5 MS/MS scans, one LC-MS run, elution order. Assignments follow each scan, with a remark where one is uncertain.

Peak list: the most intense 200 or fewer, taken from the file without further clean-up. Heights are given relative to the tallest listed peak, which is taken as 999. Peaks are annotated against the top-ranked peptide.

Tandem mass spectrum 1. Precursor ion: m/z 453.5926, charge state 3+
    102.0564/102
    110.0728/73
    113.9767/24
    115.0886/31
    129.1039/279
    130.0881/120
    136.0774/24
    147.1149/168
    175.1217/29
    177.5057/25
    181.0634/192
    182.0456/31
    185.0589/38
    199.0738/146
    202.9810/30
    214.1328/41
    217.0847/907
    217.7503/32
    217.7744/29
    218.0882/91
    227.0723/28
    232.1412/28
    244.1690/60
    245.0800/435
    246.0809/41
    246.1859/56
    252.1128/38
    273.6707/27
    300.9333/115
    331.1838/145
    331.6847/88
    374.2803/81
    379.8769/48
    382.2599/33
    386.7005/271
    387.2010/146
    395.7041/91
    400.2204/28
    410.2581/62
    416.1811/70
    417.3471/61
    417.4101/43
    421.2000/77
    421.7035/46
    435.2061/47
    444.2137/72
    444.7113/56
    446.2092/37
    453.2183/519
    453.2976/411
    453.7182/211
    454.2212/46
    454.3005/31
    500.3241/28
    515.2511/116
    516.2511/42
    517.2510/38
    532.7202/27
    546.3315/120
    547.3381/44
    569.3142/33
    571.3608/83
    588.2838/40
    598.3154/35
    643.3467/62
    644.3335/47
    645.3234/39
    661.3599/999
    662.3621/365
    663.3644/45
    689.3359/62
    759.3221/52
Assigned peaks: nothing assigned
Proposed peptides: no confident match

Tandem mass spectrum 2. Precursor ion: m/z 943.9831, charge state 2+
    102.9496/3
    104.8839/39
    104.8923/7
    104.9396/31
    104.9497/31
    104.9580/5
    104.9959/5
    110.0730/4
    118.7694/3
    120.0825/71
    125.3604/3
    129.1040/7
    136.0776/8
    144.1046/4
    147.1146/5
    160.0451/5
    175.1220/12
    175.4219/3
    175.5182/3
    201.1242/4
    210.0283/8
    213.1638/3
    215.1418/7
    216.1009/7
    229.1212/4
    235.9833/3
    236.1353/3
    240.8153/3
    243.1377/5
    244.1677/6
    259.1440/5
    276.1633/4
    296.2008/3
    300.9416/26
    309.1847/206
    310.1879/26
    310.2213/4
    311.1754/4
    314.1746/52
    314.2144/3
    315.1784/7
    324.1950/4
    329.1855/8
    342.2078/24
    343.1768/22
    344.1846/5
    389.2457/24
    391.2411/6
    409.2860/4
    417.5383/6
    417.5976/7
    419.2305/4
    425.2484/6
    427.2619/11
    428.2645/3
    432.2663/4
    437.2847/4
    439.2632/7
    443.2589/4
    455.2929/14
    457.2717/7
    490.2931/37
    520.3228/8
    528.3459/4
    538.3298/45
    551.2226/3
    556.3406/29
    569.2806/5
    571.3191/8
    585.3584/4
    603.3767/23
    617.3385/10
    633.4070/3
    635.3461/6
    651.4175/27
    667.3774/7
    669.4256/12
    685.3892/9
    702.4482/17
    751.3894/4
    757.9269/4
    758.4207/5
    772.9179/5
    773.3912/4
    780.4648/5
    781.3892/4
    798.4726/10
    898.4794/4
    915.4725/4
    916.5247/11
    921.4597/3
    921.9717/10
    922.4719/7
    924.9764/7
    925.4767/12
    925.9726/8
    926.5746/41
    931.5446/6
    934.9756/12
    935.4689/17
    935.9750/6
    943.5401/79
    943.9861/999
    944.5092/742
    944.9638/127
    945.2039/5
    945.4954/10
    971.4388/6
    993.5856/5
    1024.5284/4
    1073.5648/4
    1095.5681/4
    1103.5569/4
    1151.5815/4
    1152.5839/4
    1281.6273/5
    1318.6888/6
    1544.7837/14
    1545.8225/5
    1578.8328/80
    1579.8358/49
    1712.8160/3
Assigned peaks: nothing assigned
Proposed peptides: no peptide assigned

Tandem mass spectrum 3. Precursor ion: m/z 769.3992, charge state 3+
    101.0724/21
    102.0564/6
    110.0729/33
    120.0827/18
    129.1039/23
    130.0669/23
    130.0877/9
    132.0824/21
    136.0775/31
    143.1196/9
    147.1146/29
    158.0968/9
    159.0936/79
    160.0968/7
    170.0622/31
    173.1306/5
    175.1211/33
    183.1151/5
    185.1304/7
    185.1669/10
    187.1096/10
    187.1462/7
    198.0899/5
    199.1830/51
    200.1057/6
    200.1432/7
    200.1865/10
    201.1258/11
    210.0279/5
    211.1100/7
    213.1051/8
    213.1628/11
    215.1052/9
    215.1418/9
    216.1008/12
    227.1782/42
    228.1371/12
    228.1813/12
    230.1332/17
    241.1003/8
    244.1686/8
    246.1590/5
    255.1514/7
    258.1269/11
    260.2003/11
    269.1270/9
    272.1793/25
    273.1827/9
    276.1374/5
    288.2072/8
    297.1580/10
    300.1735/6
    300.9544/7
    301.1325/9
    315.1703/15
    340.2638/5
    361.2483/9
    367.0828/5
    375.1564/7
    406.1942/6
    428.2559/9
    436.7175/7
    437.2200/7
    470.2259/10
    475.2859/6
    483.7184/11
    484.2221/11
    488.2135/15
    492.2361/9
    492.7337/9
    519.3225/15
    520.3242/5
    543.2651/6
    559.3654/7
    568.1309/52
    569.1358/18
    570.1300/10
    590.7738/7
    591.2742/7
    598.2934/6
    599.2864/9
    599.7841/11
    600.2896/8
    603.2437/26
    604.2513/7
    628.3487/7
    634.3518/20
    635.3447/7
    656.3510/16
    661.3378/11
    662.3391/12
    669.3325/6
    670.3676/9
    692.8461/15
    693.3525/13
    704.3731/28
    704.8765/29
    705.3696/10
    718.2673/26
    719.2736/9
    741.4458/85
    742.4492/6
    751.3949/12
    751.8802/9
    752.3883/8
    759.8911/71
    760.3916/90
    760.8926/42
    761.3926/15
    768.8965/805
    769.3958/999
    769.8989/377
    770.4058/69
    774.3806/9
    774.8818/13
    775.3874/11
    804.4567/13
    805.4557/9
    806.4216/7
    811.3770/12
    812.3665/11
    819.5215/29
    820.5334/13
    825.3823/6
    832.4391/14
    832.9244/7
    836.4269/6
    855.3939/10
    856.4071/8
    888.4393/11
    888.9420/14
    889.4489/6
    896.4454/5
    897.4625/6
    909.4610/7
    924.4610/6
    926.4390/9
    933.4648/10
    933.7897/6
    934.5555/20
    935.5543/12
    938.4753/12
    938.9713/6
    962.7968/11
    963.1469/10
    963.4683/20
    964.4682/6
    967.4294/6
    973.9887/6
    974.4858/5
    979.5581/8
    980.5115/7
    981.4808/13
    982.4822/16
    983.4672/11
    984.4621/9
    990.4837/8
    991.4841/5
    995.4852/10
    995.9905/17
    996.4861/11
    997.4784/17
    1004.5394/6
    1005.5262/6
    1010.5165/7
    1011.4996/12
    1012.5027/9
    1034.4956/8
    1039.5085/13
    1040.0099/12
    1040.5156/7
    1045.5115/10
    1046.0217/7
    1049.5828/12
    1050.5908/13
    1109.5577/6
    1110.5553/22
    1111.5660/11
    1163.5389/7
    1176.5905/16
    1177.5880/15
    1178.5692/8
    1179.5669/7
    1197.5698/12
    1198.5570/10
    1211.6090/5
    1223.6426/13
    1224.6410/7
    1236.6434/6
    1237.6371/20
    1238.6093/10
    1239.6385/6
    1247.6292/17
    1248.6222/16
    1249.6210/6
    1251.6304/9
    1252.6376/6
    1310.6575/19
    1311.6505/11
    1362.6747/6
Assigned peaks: nothing assigned
Proposed peptides: no confident match

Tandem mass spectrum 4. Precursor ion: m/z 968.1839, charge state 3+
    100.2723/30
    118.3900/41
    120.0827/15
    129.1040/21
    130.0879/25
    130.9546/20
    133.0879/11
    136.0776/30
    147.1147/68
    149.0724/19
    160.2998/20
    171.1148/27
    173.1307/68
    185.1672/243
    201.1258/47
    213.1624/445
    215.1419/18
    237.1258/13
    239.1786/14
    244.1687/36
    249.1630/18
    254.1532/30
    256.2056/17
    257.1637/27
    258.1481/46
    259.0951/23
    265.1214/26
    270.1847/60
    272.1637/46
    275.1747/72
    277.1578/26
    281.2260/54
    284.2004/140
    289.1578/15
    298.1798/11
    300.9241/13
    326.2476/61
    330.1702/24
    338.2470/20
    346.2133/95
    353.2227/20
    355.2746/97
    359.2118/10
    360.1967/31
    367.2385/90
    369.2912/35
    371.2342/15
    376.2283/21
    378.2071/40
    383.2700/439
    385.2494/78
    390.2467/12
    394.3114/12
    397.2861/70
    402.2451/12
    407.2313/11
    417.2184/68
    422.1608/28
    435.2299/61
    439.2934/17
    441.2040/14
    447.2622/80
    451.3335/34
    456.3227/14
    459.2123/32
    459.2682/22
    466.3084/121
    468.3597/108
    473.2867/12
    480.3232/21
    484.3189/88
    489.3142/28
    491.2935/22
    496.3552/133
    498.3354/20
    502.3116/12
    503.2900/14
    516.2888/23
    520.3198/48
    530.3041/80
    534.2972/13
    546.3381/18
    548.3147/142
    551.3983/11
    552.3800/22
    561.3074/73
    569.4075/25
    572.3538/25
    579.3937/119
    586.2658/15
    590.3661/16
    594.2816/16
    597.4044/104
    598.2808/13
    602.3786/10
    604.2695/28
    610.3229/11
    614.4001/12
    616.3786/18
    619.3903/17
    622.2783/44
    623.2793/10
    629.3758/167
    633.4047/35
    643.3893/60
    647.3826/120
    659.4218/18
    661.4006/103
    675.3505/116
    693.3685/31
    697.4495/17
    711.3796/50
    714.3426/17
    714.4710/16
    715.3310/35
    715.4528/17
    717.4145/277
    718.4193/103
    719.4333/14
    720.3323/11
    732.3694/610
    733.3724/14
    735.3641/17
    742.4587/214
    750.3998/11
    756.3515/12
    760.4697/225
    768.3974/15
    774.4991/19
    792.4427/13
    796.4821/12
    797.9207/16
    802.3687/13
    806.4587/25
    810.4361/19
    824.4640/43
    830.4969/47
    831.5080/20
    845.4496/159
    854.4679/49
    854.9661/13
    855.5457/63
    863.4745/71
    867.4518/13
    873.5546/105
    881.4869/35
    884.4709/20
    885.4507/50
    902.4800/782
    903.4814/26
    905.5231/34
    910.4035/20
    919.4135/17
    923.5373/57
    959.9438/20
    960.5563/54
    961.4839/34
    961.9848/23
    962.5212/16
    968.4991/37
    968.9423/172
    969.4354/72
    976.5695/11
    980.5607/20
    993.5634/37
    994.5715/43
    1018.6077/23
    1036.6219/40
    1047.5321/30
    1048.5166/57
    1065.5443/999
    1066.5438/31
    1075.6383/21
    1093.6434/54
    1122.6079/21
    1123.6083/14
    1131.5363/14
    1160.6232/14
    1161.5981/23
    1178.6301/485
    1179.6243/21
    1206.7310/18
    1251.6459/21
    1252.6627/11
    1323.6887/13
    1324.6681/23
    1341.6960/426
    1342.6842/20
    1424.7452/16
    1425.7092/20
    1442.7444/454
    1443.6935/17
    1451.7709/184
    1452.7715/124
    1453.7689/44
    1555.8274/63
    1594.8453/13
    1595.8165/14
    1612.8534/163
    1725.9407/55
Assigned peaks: nothing assigned
Proposed peptides: no reliable match

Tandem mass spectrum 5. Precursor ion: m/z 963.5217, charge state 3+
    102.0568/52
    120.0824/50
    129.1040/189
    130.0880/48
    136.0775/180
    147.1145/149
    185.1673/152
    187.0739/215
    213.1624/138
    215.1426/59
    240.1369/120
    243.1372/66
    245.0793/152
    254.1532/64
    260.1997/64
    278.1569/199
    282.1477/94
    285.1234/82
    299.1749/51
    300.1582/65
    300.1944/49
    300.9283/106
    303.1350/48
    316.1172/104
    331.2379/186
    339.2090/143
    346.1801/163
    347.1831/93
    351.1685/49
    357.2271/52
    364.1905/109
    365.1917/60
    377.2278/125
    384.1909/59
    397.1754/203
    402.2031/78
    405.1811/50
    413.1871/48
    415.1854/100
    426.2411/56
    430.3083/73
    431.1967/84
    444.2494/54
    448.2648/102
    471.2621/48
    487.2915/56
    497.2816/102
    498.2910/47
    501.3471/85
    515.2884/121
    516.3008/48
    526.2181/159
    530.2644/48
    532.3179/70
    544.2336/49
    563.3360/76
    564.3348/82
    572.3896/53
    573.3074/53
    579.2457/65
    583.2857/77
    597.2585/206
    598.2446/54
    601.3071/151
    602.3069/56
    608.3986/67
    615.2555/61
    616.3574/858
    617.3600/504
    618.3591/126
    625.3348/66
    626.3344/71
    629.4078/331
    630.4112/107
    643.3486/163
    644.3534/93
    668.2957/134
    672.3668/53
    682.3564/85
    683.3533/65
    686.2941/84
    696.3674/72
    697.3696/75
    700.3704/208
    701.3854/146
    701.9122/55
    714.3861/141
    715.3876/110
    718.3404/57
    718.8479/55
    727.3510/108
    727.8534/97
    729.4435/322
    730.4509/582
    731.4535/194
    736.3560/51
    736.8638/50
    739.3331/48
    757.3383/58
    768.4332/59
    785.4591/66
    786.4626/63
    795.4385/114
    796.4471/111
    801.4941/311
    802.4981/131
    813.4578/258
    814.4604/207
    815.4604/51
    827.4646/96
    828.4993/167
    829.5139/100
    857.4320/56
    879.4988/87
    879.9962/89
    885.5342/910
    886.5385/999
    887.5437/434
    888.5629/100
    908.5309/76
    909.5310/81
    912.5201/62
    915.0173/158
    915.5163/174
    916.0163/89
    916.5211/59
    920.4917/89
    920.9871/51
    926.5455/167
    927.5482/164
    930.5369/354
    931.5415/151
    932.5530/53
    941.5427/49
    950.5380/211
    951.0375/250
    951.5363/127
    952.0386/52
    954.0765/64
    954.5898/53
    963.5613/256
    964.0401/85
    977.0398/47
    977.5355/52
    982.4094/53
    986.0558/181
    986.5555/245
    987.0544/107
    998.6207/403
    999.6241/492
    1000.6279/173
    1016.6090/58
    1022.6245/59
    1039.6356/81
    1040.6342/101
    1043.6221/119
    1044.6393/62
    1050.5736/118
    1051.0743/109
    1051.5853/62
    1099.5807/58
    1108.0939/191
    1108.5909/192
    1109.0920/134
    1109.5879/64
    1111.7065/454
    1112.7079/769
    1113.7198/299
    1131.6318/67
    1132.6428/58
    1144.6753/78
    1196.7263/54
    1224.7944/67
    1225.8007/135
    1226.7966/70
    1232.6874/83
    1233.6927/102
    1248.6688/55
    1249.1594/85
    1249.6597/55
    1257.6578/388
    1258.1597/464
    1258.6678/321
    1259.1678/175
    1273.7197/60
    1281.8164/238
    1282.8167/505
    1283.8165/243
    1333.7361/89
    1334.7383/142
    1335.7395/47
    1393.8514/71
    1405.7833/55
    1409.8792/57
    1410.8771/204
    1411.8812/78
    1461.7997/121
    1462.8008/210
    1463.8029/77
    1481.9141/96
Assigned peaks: nothing assigned
Proposed peptides: none found

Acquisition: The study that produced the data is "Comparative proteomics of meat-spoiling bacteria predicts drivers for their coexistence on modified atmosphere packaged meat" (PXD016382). Conditions of this sample: material: bacterial cells; medium: meat simulation medium; time: exponential growth phase. Proteolysis: trypsin. Spectra from Q Exactive HF-X, fragmentation method HCD.